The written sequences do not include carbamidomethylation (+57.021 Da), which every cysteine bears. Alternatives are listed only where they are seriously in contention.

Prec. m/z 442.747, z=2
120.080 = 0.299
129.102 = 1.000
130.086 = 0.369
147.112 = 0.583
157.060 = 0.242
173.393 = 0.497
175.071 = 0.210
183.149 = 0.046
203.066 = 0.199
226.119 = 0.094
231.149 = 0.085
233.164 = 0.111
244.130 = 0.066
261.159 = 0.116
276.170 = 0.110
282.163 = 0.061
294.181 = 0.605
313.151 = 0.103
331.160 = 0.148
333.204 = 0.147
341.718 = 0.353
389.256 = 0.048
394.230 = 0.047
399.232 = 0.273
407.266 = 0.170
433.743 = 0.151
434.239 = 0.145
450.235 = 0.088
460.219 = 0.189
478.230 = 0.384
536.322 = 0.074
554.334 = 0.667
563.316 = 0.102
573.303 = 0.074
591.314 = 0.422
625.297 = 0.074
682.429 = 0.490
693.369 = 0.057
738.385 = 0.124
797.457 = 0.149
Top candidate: SDKFIFK (99%)
Molecular formula: C43H65N9O11
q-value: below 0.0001
From protein: NADH-quinone oxidoreductase subunit H (nqo8, A0A0D8FWK4)
Position in protein: 83-89
Neutral mass: 883.479 Da
Order taken from the database: none
Peak labels:
120.080 = 0.299 [Imm-F]
129.102 = 1.000 [y1-18]
130.086 = 0.369 [y1-17]
147.112 = 0.583 [y1]
157.060 = 0.242 [unknown]
173.393 = 0.497 [unknown]
175.071 = 0.210 [a2]
183.149 = 0.046 [unknown]
203.066 = 0.199 [b2]
226.119 = 0.094 [unknown]
231.149 = 0.085 [unknown]
233.164 = 0.111 [int(FI-28)]
244.130 = 0.066 [int(DK)]
261.159 = 0.116 [int(FI)]
276.170 = 0.110 [y2-18]
282.163 = 0.061 [unknown]
294.181 = 0.605 [y2]
313.151 = 0.103 [b3-18]
331.160 = 0.148 [b3]
333.204 = 0.147 [y5-17^2]
341.718 = 0.353 [y5^2]
389.256 = 0.048 [y3-18]
394.230 = 0.047 [unknown]
399.232 = 0.273 [y6^2]
407.266 = 0.170 [y3]
433.743 = 0.151 [prec-18^2]
434.239 = 0.145 [prec-17^2]
450.235 = 0.088 [a4]
460.219 = 0.189 [b4-18]
478.230 = 0.384 [b4]
536.322 = 0.074 [y4-18]
554.334 = 0.667 [y4]
563.316 = 0.102 [a5]
573.303 = 0.074 [b5-18]
591.314 = 0.422 [b5]
625.297 = 0.074 [unknown]
682.429 = 0.490 [y5]
693.369 = 0.057 [unknown]
738.385 = 0.124 [b6]
797.457 = 0.149 [y6]

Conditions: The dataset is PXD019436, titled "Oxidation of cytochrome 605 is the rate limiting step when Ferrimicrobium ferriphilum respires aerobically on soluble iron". In terms of species, the sample is from Ferrimicrobium acidiphilum DSM 19497. Recorded for this sample: run type: fraction series; strain: DSM 19497; material: cells; fraction: basic reverse phase fraction 01. Proteins were digested with trypsin. Instrument used: Orbitrap Fusion. Fragmentation used: HCD.